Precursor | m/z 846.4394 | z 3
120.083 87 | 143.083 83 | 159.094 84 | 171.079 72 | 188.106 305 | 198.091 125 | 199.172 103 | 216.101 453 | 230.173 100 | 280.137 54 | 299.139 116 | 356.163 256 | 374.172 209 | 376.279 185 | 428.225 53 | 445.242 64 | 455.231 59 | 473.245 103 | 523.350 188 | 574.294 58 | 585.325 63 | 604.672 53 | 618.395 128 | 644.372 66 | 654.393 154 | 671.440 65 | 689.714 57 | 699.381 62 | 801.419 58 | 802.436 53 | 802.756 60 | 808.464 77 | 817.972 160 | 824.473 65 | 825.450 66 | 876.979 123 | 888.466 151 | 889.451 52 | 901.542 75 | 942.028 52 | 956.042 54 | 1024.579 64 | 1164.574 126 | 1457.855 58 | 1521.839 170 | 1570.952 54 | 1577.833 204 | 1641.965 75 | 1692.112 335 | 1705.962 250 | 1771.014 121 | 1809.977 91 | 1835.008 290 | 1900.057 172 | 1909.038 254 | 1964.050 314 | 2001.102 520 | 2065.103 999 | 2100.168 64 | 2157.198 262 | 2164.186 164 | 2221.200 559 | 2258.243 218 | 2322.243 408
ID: NTTGVTEEALK[TMT6plex]EFSM[Oxidation]MFK[TMT6plex]
Estimated confidence: 0.98
Molecular formula: C106[13C]8H183N23[15N]2O35S2
Theoretical neutral mass: 2536.2959 Da
Precursor mass error: +0.2 ppm
Explained intensity: 74%
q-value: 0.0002
Organism: Mus musculus
Ion assignments:
120.08,imm. F
188.11,a2
198.09,b2-H2O
216.10,b2
230.17,intact tag
299.14,b3-H2O
356.16,b4-H2O
374.17,b4
376.28,y1
455.23,b5-H2O
473.25,b5
523.35,y2
574.29,b6
654.39,y3
671.44,int EALK[TMT6plex]
817.97,y9++
825.45,b13++
888.47,y5
1164.57,y7
1521.84,y8
1641.97,y10-CH4SO
1705.96,y10
1771.01,y11-CH4SO
1835.01,y11
1900.06,y12-CH4SO
1964.05,y12
2001.10,y13-CH4SO
2065.10,y13
2100.17,y14-CH4SO
2157.20,y15-CH4SO
2164.19,y14
2221.20,y15
2258.24,y16-CH4SO
2322.24,y16

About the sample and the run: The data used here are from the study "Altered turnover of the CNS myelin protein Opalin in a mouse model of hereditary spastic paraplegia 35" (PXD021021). The sample comes from Mus musculus. Recorded for this sample: material: brain myelin; mixed conditions: wild type and FA2H knockout at 6, 13 and 17 months. Protease for the digest: trypsin. The mass spectrometer was LTQ Orbitrap Velos. Charge deconvolution was applied to those fragments whose charge was readable.